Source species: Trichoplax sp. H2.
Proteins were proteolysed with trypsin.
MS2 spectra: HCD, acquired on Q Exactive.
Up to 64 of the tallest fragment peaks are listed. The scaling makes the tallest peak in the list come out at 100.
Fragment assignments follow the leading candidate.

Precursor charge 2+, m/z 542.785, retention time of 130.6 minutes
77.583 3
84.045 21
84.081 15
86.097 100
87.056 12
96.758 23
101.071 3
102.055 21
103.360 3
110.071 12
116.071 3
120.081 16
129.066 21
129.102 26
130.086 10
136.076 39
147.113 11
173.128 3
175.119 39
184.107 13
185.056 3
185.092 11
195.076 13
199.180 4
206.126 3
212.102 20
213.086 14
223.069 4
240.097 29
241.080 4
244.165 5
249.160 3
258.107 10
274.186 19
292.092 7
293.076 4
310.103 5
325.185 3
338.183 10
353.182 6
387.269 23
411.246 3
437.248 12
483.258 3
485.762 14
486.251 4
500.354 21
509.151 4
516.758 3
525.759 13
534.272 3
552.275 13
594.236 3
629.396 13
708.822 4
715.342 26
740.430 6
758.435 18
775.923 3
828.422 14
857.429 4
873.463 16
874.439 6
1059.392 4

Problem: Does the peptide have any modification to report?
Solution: No, none to report.

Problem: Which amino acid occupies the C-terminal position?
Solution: Arginine (R).

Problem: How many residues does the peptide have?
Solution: Length: 9 residues.

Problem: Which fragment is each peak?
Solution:
- y(1) +R, 175.119
- y(2) +V, 274.186
- y(3) +L, 387.269
- y(4) +L, 500.354
- y(5) +E, 629.396
- y(6) +E, 758.435
- y(7) +D, 873.463
- y(8)²⁺ +P, 485.762
- b(2) +NP, 212.102
- y(6)-H2O, 740.430
- b(2)-NH3, 195.076
- b(3)-NH3, 310.103
- a(1), 87.056
- a(2), 184.107
- prec-NH3²⁺, 534.272
- int PD-CO, 185.092
- int PD, 213.086
- imm(E-H2O), 84.045
- imm(L/I), 86.097
- imm(E), 102.055

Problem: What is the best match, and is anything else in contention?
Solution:
#1 NPDEELLVR - 0.99
Likely interfering peptide: EQIYDVYR [z=2] - b(2) 258.107, y(2) 338.183, y(3) 437.248, y(4) 552.275, y(5) 715.342, y(6) 828.422